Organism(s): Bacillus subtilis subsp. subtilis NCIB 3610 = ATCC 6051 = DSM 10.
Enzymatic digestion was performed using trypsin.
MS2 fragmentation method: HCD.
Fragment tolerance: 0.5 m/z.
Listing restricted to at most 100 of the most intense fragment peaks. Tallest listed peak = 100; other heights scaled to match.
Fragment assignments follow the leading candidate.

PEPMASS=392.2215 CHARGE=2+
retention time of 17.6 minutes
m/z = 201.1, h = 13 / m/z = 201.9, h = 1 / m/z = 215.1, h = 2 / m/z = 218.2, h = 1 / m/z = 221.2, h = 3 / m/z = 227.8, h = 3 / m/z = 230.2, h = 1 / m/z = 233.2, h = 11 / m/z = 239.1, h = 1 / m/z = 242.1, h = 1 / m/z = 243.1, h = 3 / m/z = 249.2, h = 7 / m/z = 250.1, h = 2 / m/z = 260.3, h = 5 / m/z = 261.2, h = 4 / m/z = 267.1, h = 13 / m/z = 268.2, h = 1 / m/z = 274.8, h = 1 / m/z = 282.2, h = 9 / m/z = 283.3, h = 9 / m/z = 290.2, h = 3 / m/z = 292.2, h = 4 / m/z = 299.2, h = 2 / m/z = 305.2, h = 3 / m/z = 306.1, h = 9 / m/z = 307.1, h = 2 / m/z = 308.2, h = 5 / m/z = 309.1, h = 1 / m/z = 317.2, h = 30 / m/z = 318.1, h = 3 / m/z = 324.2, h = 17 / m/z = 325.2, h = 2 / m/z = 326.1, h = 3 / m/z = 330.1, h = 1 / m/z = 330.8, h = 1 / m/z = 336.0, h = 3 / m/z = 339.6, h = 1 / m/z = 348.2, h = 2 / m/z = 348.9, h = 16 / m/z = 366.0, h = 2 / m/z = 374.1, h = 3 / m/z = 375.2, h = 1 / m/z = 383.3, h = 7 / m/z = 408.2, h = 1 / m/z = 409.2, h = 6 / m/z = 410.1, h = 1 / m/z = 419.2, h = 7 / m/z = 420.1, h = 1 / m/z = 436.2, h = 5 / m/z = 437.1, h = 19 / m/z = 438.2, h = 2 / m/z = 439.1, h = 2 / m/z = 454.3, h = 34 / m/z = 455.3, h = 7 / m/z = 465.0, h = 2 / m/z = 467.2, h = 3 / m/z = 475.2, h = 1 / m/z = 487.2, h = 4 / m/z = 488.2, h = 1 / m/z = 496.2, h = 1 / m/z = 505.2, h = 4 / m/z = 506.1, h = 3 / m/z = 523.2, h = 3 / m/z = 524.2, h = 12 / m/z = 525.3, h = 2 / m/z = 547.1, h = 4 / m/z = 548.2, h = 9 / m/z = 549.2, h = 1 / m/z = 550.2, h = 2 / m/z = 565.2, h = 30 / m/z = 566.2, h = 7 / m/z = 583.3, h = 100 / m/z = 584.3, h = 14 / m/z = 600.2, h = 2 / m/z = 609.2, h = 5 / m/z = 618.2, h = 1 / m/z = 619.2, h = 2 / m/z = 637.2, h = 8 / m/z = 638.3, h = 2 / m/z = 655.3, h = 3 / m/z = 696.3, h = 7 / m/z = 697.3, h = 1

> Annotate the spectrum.
201.1,b_2
243.1,y_2-NH3
260.3,y_2
299.2,y_3-H2O
317.2,y_3
348.9,y_6++
437.1,y_4-NH3
438.2,y_4-NH3 iso1
454.3,y_4
455.3,y_4 iso1
467.2,b_4
524.2,b_5
525.3,b_5 iso1
565.2,y_5-H2O
583.3,y_5
584.3,y_5 iso1
637.2,b_6
638.3,b_6 iso1

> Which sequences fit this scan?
{"SIEHGLK": "99%"}

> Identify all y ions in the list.
y2, y3, y4, y5 and y6.